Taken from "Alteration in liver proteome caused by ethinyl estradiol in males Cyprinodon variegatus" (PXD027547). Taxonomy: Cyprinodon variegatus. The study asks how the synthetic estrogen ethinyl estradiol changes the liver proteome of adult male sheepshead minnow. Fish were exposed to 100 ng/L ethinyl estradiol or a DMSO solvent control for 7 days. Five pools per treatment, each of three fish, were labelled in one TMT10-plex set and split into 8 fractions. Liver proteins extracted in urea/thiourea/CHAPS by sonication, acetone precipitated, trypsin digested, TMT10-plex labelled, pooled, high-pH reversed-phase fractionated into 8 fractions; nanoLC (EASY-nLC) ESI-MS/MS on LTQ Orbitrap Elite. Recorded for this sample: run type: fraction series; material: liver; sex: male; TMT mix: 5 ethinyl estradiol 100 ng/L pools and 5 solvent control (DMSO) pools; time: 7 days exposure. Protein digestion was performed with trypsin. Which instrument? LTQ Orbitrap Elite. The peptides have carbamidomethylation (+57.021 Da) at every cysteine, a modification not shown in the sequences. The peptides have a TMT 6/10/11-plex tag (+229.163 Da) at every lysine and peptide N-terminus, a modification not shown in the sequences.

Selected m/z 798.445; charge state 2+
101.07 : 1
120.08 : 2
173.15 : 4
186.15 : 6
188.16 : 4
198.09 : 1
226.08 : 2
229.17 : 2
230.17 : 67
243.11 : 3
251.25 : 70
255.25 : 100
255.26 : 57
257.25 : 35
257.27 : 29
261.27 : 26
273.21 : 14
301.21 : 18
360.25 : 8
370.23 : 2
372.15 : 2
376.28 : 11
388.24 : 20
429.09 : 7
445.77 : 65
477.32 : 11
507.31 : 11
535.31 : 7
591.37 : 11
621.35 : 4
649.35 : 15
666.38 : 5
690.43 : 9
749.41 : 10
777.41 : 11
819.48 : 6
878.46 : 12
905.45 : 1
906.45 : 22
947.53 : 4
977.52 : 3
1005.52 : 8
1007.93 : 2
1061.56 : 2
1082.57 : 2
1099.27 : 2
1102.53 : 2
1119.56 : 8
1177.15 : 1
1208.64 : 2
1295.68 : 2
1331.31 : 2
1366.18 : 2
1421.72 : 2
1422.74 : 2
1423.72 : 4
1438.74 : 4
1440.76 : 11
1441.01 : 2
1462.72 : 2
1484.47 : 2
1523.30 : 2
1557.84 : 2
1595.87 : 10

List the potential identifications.
ASFNQEVNTK - 99%

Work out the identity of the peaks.
y1 376.28, y2 477.32, y3 591.37, y4 690.43, y5 819.48, y6 947.53, y8 1208.64, y9 1295.68, b1 301.21, b2 388.24, b3 535.31, b4 649.35, b5 777.41, b6 906.45, b7 1005.52, b8 1119.56, b2-H2O 370.23, b8-NH3 1102.53, a1 273.21, a2 360.25, a3 507.31, a4 621.35, a5 749.41, a6 878.46, a7 977.52, precursor 1595.87, internal-NQE 372.15, immonium Q 101.07, immonium F 120.08, cleaved tag 230.17

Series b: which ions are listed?
b1, b2, b3, b4, b5, b6, b7 and b8.

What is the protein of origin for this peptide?
Flotillin (FLOT2, A0A3Q2CZG6), residues 224 to 233.

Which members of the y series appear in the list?
y1, y2, y3, y4, y5, y6, y8 and y9.

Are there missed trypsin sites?
It has none.